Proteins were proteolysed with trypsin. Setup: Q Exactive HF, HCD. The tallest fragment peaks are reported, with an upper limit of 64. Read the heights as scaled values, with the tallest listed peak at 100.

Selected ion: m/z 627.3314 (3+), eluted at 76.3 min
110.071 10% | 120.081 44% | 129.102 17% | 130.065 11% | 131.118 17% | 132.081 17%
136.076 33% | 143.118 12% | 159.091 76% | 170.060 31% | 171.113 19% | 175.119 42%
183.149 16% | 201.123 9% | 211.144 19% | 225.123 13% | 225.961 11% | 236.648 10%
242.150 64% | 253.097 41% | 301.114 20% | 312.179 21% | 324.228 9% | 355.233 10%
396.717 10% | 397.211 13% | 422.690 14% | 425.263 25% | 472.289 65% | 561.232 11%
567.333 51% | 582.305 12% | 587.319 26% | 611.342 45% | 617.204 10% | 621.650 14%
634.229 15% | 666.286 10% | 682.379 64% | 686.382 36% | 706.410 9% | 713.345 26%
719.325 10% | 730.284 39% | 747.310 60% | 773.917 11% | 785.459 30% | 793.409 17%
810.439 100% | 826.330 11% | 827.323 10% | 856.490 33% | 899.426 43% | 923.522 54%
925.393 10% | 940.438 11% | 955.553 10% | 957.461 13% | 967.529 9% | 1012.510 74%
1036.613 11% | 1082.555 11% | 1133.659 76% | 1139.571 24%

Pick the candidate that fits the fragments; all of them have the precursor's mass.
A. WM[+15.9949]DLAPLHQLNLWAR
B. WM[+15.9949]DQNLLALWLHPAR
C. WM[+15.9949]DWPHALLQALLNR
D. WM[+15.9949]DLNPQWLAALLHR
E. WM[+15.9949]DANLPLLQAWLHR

WM[+15.9949]DANLPLLQAWLHR, option E.

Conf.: highly likely, 90%
Ions assigned: 110.071 = immonium H, 159.091 = immonium W, 175.119 = y1+, 183.149 = LP-CO internal, 211.144 = LP internal, 242.150 = LQ internal, 301.114 = DAN internal, 312.179 = y2+, 324.228 = LPL internal, 355.233 = LLQ internal, 397.211 = y6-NH3++, 425.263 = y3+, 567.333 = y9++, 611.342 = y4+, 617.204 = b5-NH3+, 621.650 = precursor-NH3+++, 634.229 = b5+, 682.379 = y5+, 730.284 = b6-NH3+, 747.310 = b6+, 793.409 = y6-NH3+, 810.439 = y6+, 923.522 = y7+, 957.461 = b8+, 1036.613 = y8+, 1133.659 = y9+